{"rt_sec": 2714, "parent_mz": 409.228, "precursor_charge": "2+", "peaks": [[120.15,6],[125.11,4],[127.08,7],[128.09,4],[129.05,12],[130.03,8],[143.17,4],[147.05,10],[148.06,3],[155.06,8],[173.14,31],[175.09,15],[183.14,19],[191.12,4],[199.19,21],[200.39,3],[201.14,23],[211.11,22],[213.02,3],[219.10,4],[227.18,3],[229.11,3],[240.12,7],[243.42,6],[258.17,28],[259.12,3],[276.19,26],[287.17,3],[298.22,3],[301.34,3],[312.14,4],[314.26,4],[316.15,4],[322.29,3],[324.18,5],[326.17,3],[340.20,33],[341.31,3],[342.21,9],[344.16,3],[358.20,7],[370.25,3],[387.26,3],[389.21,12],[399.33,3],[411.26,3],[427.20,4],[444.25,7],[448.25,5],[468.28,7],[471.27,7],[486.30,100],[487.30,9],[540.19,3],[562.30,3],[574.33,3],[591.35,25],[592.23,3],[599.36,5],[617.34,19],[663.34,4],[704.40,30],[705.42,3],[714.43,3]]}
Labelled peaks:
m/z 147.05: y1
m/z 276.19: y2
m/z 389.21: y3
m/z 486.30: y4
m/z 617.34: y5
m/z 704.40: y6
m/z 201.14: b2
m/z 129.05: y1-H2O
m/z 258.17: y2-H2O
m/z 468.28: y4-H2O
m/z 599.36: y5-H2O
m/z 183.14: b2-H2O
m/z 314.26: b3-H2O
m/z 411.26: b4-H2O
m/z 173.14: a2
m/z 487.30: y4 isotope
m/z 705.42: y6 isotope
ID: LSMPLEK (99%)
Modifications: none
Elemental formula: C36H64N8O11S
Intensity explained: 54%
Bond coverage: 6 of 6
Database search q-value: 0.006

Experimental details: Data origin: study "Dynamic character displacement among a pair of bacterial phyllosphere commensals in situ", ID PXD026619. Species listed for the study: Rhizobium sp. Leaf68 and Sphingomonas sp. Leaf257. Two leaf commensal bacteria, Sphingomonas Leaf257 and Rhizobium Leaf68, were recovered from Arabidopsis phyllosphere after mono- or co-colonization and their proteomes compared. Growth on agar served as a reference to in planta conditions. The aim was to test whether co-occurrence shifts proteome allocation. The digesting enzyme was trypsin. MS2 spectra: HCD, acquired on Orbitrap Fusion. Expect fragment mass errors of up to 0.5 m/z.